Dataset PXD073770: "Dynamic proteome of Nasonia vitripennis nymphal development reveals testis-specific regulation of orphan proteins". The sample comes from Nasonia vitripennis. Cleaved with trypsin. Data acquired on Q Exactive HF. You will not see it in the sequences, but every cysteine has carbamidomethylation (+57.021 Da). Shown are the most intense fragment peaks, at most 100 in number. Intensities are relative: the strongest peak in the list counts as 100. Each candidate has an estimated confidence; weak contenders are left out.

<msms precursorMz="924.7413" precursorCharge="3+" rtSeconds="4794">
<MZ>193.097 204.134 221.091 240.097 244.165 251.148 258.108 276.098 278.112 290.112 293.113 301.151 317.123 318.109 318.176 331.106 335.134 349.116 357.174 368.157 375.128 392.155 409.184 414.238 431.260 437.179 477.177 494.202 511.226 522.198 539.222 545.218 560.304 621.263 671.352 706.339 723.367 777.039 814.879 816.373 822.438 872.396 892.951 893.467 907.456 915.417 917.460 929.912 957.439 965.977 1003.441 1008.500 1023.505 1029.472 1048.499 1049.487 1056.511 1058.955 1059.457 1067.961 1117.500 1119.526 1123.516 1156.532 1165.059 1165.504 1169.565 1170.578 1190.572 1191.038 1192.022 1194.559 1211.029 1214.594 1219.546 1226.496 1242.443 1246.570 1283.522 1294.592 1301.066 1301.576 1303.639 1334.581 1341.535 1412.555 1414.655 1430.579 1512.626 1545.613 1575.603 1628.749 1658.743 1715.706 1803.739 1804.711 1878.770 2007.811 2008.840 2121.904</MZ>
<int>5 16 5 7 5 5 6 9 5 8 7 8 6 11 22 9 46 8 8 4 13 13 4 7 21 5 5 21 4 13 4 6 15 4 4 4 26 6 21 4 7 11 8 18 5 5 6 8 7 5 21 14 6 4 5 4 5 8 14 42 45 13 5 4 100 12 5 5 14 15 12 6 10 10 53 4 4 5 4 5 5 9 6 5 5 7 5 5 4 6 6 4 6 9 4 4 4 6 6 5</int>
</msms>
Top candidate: NGYGFVEFDDYRDADDAVYELNGK (prob. 99%)
PTMs: none | Theoretical neutral mass: 2771.1987 Da | Precursor error: +1.2 ppm
Fragment assignments:
  204.134 y2 +GK
  318.176 y3 +N
  431.260 y4 +L
  560.304 y5 +E
  723.367 y6 +Y
  822.438 y7 +V
  893.467 y8 +A
  1008.500 y9 +D
  1123.516 y10 +D
  1194.559 y11 +A
  1628.749 y14 +YRD
  814.879 y14(2+)
  872.396 y15(2+) +D
  929.912 y16(2+) +D
  1003.441 y17(2+) +F
  1067.961 y18(2+) +E
  1117.500 y19(2+) +V
  1191.038 y20(2+) +F
  1219.546 y21(2+) +G
  1301.066 y22(2+) +Y
  335.134 b3 +NGY
  392.155 b4 +G
  539.222 b5 +F
  301.151 y3-NH3
  414.238 y4-NH3
  706.339 y6-NH3
  1058.955 y18-H2O(2+)
  1059.457 y18-NH3(2+)
  1211.029 y21-NH3(2+)
  317.123 b3-H2O
  318.109 b3-NH3
  375.128 b4-NH3
  522.198 b5-NH3
  621.263 b6-NH3
  511.226 a5
  193.097 internal GY-CO
  221.091 internal GY
  278.112 internal GYG
  293.113 internal YE
  357.174 internal ELN
  368.157 internal YGF
  1301.576 y22(2+) 13C